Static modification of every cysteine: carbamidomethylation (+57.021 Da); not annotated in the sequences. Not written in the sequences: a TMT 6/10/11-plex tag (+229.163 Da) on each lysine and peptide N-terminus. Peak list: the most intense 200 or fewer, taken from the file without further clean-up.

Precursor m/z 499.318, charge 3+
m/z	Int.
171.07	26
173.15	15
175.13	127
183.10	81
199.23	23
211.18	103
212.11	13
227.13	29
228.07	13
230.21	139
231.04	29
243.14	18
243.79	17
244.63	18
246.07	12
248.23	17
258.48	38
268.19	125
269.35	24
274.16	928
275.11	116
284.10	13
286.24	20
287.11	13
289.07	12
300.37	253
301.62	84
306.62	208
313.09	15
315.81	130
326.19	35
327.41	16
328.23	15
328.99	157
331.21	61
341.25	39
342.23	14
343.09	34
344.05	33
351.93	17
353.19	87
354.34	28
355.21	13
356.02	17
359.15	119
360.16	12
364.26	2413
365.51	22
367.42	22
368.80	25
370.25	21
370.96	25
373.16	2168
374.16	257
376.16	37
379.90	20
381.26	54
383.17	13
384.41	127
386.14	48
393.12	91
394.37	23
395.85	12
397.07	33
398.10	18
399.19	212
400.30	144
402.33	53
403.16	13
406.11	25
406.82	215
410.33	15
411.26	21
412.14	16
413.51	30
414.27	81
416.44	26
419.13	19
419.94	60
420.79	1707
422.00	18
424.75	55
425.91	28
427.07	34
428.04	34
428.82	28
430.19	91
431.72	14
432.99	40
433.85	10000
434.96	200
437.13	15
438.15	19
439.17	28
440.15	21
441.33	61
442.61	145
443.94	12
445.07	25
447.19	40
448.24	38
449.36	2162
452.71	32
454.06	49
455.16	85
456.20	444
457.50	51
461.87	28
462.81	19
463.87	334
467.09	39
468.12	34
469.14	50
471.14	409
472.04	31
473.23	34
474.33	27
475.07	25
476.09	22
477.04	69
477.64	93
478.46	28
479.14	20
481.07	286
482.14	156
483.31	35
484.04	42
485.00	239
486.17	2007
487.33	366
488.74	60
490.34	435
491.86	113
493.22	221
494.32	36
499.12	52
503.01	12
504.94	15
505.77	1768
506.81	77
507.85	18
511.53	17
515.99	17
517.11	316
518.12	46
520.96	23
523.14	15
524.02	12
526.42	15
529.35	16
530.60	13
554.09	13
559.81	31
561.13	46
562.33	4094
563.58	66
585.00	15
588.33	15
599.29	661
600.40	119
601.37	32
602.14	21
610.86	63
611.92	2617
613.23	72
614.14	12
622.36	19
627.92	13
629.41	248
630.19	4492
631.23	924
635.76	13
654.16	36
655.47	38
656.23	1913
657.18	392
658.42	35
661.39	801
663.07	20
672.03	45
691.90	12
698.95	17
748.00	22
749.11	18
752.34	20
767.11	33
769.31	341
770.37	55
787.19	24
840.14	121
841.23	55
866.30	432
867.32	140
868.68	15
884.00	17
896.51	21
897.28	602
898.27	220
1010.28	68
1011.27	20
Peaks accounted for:
mz,ion
433.85,y8^2
630.19,b4
562.33,b9^2
611.92,b10^2
364.26,b5^2
373.16,y3
449.36,b7^2
486.17,y4
656.23,y6
505.77,b8^2
420.79,b6^2
274.16,y2
631.23,b4 iso1
661.39,b11^2
599.29,y5
897.28,b7
490.34,y9^2
866.30,y8
657.18,y6 iso1
487.33,y4 iso1
769.31,y7
517.11,b3
374.16,y3 iso1
493.22,prec-H2O^3
898.27,b7 iso1
867.32,y8 iso1
600.40,y5 iso1
770.37,y7 iso1
518.12,b3 iso1
Candidates, best first:
  EASIPLGILVVR: 99%
Molecular formula: C66[13C]4H123N16[15N]O18
Calculated monoisotopic mass: 1494.9337 Da
Explained intensity: 82%
Species: Mus musculus
Order not fixed by the main ion series: E1-S3

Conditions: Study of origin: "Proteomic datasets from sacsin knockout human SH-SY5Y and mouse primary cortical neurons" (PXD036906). The biological material was derived from Mus musculus. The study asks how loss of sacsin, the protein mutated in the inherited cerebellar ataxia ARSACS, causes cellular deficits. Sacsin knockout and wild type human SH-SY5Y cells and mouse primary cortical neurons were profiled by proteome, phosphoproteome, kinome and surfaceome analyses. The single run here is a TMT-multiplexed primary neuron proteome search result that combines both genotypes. The peptides come from proteins digested with trypsin. The fragmentation method was CID. MS2 resolution: low (0.5 m/z tolerance).